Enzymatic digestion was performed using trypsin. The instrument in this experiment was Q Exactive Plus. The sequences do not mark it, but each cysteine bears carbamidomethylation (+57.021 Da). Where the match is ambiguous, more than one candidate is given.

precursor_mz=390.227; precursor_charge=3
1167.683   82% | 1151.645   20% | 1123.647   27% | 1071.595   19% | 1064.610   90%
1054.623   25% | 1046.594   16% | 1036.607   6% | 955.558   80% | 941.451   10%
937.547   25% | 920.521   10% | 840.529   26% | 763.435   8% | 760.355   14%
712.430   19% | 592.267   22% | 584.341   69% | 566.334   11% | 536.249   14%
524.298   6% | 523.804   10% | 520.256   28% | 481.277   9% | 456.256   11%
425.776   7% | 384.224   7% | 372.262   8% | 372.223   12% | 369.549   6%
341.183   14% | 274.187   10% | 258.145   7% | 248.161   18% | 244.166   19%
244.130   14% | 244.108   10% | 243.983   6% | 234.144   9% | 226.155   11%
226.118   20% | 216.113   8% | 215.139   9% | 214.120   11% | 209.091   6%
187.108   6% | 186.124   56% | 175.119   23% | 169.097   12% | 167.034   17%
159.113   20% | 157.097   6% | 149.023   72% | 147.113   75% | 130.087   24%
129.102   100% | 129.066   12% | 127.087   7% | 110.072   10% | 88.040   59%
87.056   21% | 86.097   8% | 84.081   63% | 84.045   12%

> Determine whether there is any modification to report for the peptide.
No, none.

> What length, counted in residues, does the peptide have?
Residue count: 10.

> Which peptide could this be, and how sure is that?
* NVDKKPDKPK: almost certain

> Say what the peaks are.
ion	m/z
y_1	147.113
y_2	244.166
y_3	372.262
y_5	584.341
y_6	712.430
y_7	840.529
y_8	955.558
y_9	1054.623
b_2	214.120
y_1-H2O	129.102
y_1-NH3	130.087
y_2-H2O	226.155
y_5-H2O	566.334
y_8-H2O	937.547
y_9-H2O	1036.607
a_1	87.056
a_2	186.124
p-H2O+++	384.224
int. KPD	341.183
int. DKK	372.223
imm K-NH3	84.081
imm D	88.040

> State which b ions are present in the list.
b2.

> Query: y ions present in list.
y1, y2, y3, y5, y6, y7, y8 and y9.

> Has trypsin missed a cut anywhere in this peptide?
1 altogether: after K4.

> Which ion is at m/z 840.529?
The ion at m/z 840.529 is y_7, corresponding to the last 7 residues (KKPDKPK), charge 1+.